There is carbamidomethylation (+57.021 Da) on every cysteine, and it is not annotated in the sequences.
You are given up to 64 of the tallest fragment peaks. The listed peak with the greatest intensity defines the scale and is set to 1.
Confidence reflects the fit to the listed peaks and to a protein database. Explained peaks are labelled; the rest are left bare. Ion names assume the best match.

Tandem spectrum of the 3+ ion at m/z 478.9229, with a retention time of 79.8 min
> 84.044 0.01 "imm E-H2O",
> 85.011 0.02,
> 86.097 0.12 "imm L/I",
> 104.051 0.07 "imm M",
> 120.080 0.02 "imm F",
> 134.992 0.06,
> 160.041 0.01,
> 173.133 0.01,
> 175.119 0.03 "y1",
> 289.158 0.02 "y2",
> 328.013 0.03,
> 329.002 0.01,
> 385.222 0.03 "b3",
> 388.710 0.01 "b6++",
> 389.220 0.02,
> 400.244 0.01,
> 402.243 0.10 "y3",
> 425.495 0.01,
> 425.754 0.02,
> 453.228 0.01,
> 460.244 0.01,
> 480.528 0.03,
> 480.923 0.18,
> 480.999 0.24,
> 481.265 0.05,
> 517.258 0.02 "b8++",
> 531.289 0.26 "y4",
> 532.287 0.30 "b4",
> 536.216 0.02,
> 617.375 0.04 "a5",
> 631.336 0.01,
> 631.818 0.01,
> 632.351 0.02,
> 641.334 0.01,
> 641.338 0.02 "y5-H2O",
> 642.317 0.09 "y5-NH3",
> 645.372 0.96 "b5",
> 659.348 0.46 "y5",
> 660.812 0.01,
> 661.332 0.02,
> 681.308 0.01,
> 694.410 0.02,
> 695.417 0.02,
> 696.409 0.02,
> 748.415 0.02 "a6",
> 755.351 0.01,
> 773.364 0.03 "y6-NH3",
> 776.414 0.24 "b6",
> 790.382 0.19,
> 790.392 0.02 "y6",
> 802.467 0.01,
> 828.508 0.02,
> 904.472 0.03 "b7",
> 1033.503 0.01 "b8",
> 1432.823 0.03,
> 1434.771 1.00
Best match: RLDFLMQELNR [confident]
Modified residues: none | Elemental formula: C62H103N19O18S | Calculated monoisotopic mass: 1433.7449 Da | Error: +1.4 ppm | Cleavages seen: 8 of 10 | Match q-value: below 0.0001 | Measured neutral mass: 1433.747 Da | Order not fixed by the main ion series: R1-D3

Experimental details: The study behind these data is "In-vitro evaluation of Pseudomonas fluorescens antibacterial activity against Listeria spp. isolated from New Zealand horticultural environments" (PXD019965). Taxonomy: Pseudomonas fluorescens. Sample details: material: cells; medium: BHI broth; time: 24 h growth; extract: whole-cell lysate, tryptic digest. The protein sample was treated with trypsin for digestion. These spectra were measured on TripleTOF 6600.